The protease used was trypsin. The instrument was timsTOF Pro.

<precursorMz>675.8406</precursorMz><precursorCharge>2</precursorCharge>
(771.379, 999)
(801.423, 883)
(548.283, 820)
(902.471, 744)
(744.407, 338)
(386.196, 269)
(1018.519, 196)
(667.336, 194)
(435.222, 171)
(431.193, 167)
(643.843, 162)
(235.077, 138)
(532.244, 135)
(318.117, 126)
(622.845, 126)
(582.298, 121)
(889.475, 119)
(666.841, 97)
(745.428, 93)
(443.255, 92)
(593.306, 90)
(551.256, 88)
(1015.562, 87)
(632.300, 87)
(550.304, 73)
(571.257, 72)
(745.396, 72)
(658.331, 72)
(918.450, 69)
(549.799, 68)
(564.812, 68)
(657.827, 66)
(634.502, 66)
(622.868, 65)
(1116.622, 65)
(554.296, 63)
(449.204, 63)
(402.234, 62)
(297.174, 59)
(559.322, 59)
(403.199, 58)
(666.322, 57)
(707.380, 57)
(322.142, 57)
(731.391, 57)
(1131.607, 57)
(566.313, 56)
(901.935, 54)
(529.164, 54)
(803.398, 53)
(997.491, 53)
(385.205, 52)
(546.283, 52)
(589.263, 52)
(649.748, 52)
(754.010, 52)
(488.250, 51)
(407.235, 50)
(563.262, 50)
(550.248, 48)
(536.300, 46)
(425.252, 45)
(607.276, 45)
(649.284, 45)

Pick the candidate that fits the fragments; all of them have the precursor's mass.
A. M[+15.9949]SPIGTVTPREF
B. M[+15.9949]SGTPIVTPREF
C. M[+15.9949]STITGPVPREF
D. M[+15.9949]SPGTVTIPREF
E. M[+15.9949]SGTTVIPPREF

Answer: C
b and y ions matched to peaks: 5 for A, 5 for B, 12 for C, 6 for D and 5 for E.

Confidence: 99%
Assignments: b(2)+ = 235.077, b(3)-H2O+ = 318.117, b(4)-H2O+ = 431.193, b(4)+ = 449.204, b(5)-H2O+ = 532.244, y(4)+ = 548.283, y(10)-H2O++ = 549.799, b(5)+ = 550.248, y(10)-H2O++ isotope = 550.304, b(6)-H2O+ = 589.263, b(11)++ = 593.306, b(6)+ = 607.276, precursor-CH4SO++ = 643.843, precursor-H2O++ = 666.841, precursor-NH3++ = 667.336, y(6)+ = 744.407, y(7)+ = 801.423, b(8)+ = 803.398, y(8)+ = 902.471, y(9)+ = 1015.562, y(10)+ = 1116.622